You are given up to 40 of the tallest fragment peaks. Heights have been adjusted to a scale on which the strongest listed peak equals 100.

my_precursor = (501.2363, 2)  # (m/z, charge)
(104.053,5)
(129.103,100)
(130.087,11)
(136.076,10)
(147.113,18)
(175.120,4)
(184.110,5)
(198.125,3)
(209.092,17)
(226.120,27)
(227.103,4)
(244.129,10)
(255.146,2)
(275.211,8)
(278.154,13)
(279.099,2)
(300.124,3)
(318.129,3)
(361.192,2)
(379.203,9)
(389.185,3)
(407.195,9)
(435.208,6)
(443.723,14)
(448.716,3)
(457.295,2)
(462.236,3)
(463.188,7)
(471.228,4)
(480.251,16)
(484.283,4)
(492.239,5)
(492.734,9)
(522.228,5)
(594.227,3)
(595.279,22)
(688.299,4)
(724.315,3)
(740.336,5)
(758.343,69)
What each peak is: 147.113 (y1) | 278.154 (y2) | 379.203 (y3) | 480.251 (y4) | 595.279 (y5) | 758.343 (y6) | 443.723 (y7++) | 244.129 (b2) | 407.195 (b3) | 522.228 (b4) | 724.315 (b6) | 129.103 (y1-H2O) | 130.087 (y1-NH3) | 361.192 (y3-H2O) | 462.236 (y4-H2O) | 740.336 (y6-H2O) | 435.208 (y7-NH3++) | 226.120 (b2-H2O) | 227.103 (b2-NH3) | 389.185 (b3-H2O) | 279.099 (internal YD) | 318.129 (internal DTT) | 104.053 (M immonium) | 136.076 (Y immonium)
Interpretation: DKYDTTMK
Chance of being right: 0.99
Bond coverage: 7 of 7 | Order taken from the database: none

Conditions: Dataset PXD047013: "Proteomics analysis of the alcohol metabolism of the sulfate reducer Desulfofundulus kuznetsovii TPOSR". The sample material stems from Desulfofundulus sp. TPOSR. Sample details: strain: TPOSR (DSM 110707); genome: GCF_011393055.1; material: cells; treatment: lactate (20 mM) as electron donor; time: mid-exponential phase. Proteins were digested with trypsin. Instrument used: Orbitrap Exploris 480. Fragmentation used: HCD.